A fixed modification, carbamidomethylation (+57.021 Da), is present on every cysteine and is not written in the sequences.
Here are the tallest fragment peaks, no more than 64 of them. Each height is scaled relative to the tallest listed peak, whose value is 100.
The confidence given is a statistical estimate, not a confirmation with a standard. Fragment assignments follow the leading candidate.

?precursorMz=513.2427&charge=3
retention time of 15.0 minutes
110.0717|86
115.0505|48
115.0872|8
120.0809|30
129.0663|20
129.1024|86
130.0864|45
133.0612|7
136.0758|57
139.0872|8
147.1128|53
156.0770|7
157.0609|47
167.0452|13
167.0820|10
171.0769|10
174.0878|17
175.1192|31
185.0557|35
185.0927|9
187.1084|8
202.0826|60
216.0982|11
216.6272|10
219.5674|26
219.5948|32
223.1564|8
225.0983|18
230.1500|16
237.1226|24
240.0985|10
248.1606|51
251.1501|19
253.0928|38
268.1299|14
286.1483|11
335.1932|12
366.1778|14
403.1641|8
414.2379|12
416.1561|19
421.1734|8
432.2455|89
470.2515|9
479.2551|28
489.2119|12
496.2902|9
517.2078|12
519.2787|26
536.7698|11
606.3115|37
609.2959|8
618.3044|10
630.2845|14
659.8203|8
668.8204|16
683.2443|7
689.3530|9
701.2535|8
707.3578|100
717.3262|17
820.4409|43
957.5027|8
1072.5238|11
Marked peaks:
  110.0717 immonium H
  129.1024 y1-H2O
  130.0864 y1-NH3
  136.0758 immonium Y
  147.1128 y1
  167.0820 internal SP-H2O
  174.0878 a2
  185.0557 b2-NH3
  185.0927 internal SP
  202.0826 b2
  216.0982 internal NT
  216.6272 y4 2+
  223.1564 internal HL-CO
  225.0983 internal DH-CO
  230.1500 y2-H2O
  248.1606 y2
  251.1501 internal HL
  253.0928 internal DH
  335.1932 y3
  366.1778 internal DHL
  414.2379 y4-H2O
  416.1561 internal YDH
  432.2455 y4
  470.2515 y9-H2O 2+
  479.2551 y9 2+
  517.2078 internal TYDH
  519.2787 y5
  536.7698 y10 2+
  606.3115 y6
  609.2959 y11-H2O 2+
  618.3044 y11 2+
  659.8203 y12-H2O 2+
  668.8204 y12 2+
  689.3530 y7-H2O
  701.2535 b6-NH3
  707.3578 y7
  717.3262 y13-NH3 2+
  820.4409 y8
  957.5027 y9
  1072.5238 y10
Peptide call: SNTYDHLTSSPSTK
Match probability: 0.99
Formula: C64H100N18O26 | Matched intensity: 73% | Cleavages seen: 12 of 13 | Source protein: Uncharacterized protein (PF3D7_0704300, A0A143ZVW7) | Protein positions: 851-864 | Organism: Plasmodium falciparum | Neutral mass: 1536.706 Da | Order not shown by the fragments: S1-N2

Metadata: The material is from Plasmodium falciparum 3D7. Recorded for this sample: genotype: episomal PfRbx1-myc expression; treatment: Myc-Trap immunoprecipitation; extract: anti-Myc immunoprecipitate eluate. Protein digestion was performed with trypsin. Acquisition: HCD on Q Exactive HF.